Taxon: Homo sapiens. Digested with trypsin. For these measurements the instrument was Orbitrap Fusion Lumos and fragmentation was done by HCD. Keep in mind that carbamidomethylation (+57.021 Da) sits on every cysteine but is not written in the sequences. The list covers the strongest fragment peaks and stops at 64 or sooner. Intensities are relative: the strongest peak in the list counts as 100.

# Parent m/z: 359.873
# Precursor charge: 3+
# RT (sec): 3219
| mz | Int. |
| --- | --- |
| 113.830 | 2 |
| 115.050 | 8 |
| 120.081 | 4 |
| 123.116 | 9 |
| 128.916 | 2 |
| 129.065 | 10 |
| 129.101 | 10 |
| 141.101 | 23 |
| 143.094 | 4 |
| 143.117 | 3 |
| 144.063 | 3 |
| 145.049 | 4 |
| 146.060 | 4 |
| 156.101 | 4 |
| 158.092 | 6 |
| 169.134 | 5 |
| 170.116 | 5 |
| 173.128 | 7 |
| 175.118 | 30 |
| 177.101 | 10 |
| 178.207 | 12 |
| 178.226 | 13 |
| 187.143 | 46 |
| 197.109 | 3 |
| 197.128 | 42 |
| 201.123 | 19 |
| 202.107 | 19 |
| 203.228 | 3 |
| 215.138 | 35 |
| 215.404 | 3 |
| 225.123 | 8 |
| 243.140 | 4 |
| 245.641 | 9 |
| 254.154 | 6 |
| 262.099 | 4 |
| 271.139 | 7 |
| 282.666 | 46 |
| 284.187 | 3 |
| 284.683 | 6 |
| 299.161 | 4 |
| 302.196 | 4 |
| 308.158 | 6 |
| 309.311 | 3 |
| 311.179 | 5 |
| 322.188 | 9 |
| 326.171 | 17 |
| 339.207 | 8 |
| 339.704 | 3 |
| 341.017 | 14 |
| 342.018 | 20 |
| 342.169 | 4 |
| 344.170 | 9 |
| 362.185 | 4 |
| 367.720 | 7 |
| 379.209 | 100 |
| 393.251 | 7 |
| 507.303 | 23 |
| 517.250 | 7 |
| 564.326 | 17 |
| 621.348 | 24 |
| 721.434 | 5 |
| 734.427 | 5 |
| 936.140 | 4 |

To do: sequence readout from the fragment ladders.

The precursor appears at m/z 359.873 with charge 3+; its neutral mass is 1076.597 Da.

y series | from C-terminus | start H2O + H+ (19.018):
y1 175.118: +156.100 = R
y2 322.188: +147.070 = F
y3 379.209: +57.021 = G
y ion 621.348: +242.139 = possibly E + L/I, or K + N (order not shown)
y ion 734.427: +113.079 = L/I
The whole peptide (MH+) lies 343.18 above the last y ion, matching a gap of unknown composition

These singly charged ions give only part of the sequence: <343.18>L<242.139>GFR. Mass does not tell L from I, so L stands for either.

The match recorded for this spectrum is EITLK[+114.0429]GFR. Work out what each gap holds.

The gap of 343.18 is EIT, calculated 343.174.
The gap of 242.139 is K[+114.0429], calculated 242.138.
Whole peptide: calculated 1076.598 Da, measured 1076.597.

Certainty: secure, 99%
Fragment assignments:
ion	m/z
imm(F)	120.081
y1-17	158.092
y1	175.118
a2	215.138
b2-18	225.123
y4(2+)	311.179
y2	322.188
b3-18	326.171
y3-17	362.185
y5(2+)	367.720
y3	379.209
y4	621.348
y5	734.427